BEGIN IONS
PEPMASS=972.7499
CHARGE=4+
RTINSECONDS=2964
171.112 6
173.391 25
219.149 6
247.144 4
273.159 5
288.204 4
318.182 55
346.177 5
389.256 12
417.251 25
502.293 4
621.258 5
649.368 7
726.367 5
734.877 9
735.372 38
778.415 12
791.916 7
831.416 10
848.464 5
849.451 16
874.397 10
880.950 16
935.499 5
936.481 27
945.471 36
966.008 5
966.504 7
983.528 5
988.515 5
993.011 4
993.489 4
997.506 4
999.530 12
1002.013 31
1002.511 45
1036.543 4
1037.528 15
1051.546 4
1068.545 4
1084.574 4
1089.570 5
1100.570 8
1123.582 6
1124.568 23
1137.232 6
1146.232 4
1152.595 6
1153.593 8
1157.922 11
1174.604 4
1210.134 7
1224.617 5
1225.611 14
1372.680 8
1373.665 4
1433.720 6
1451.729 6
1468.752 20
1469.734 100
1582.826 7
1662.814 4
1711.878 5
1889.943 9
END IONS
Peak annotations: 1469.734: y13; 318.182: b3; 735.372: y13^2; 936.481: y8; 417.251: b4; 1124.568: y10; 849.451: y7; 1037.528: y9; 1225.611: y11; 389.256: a4; 778.415: y6; 1157.922: y32^3; 1372.680: y12; 1153.593: b22^2; 966.504: b19^2 isotope; 791.916: y14^2; 1210.134: b23^2; 649.368: y5; 1582.826: y14; 219.149: int(VF-CO); 171.112: b2; 1451.729: y13-H2O; 726.367: y13-H2O^2; 1711.878: y15; 346.177: int(PFT); 966.008: b19^2; 621.258: int(PN(+0.98)ASYS); 247.144: int(VF); 502.293: y4; 288.204: y2
Assignment: AVFVPN(+0.98)ASYSGPVKPSLSQFVELPFTSTSAEFN(+0.98)VLR
Confidence: possible
Runners-up: AVFVPNASYSGPVKPSLSQ(+0.98)FVELPFTSTSAEFN(+0.98)VLR, possible

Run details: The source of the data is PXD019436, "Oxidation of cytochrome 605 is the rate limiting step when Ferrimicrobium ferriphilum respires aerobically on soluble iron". Species of origin: Ferrimicrobium acidiphilum DSM 19497. The sample: run type: fraction series; strain: DSM 19497; material: cells; fraction: basic reverse phase fraction 04. The protease here was trypsin. Instrument: Orbitrap Fusion (fragmentation by HCD).